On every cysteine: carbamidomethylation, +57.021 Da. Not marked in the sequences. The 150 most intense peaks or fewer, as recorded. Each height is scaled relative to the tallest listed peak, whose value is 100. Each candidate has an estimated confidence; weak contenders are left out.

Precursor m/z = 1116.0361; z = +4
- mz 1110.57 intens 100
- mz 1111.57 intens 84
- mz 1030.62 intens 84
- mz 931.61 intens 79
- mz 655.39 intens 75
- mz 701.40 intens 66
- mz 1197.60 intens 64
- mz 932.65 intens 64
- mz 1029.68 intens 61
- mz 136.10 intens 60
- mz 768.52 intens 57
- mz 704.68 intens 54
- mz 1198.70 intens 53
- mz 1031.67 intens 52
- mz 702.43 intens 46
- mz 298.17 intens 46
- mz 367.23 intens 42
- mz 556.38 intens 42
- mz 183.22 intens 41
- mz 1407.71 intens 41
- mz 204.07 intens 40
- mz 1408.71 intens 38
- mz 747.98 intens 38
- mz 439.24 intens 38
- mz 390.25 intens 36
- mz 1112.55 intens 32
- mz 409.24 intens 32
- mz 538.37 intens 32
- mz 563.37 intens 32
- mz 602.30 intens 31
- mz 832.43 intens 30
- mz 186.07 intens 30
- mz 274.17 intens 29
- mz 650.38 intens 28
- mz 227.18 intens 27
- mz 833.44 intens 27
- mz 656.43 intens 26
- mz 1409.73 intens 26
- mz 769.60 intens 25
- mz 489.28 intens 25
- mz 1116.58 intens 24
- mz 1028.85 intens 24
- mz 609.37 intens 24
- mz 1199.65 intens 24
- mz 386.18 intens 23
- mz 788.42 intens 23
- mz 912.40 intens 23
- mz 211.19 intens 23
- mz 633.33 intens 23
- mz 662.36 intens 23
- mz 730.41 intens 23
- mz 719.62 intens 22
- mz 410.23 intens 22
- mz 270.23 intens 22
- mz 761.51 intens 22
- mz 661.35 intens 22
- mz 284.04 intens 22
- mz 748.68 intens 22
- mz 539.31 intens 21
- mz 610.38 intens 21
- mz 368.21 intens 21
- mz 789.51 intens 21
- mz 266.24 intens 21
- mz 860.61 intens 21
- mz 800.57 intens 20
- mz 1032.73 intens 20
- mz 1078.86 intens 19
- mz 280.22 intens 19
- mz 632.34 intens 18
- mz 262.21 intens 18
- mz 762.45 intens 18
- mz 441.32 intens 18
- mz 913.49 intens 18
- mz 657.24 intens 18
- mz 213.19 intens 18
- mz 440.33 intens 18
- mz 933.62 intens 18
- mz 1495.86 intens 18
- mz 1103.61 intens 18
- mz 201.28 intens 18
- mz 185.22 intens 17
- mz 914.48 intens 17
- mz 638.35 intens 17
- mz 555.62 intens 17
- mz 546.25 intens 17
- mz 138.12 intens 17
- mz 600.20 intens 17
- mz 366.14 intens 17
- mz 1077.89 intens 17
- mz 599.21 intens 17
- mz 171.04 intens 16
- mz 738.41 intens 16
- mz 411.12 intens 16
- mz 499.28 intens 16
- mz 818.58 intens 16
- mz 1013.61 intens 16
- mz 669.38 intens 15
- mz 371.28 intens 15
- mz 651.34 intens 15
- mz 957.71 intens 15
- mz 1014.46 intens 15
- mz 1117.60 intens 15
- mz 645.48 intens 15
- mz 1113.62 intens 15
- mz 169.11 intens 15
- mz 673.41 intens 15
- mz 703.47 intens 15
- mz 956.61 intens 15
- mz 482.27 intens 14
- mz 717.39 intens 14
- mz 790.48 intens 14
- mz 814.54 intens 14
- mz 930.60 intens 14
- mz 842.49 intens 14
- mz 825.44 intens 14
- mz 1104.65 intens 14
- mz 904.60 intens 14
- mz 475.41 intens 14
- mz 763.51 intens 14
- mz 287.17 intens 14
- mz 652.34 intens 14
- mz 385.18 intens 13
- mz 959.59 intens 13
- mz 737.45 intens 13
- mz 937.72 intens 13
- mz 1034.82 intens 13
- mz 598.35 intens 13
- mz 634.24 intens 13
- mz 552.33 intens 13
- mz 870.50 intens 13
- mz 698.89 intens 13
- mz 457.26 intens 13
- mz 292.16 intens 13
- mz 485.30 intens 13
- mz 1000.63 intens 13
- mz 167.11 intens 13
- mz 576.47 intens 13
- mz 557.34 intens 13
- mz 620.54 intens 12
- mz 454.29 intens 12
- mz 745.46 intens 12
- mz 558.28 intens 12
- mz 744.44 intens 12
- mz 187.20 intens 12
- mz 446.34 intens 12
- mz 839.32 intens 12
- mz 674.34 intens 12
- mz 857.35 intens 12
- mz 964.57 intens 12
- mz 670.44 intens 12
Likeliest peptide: AVVTGQVLYVPDPEYVSSVESSPSLS[Phospho]PVSPLSPTSSEAEFDK
Chance of being right: 50%
Competing matches: AVVTGQVLYVPDPEYVSSVESSPSLSPVS[Phospho]PLSPTSSEAEFDK - 20%; AVVTGQVLYVPDPEYVSSVESS[Phospho]PSLSPVSPLSPTSSEAEFDK - 10%; AVVTGQVLYVPDPEYVSSVESSPS[Phospho]LSPVSPLSPTSSEAEFDK - 10%
From protein: Oxidation resistance protein 1 (OXR1, Q8N573) | Observed mass: 4460.115 Da
Matched peaks for the leading candidate:
136.10: imm Y
262.21: y2
270.23: b3
371.28: b4
409.24: y3
538.37: y4
556.38: b6
557.34: b6 isotope
609.37: y5
655.39: b7
656.43: b7 isotope
738.41: y6
747.98: y14++
768.52: b8
769.60: b8 isotope
825.44: y7
912.40: y8
931.61: b9
1013.61: b10-NH3 or y9
1029.68: y19++
1030.62: b10
1031.67: b10 isotope
1110.57: y10
1111.57: y10 isotope
1197.60: y11
1198.70: y11 isotope
1407.71: y13
1408.71: y13 isotope

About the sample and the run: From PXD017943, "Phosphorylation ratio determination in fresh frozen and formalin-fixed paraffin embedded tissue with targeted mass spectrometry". Sample source (organism): Homo sapiens. The sample: material: formalin-fixed paraffin-embedded brain tissue; clinical group: normal brain. The spectra were recorded on Orbitrap Fusion Lumos. The fragment scans are low resolution (about ±0.5 m/z).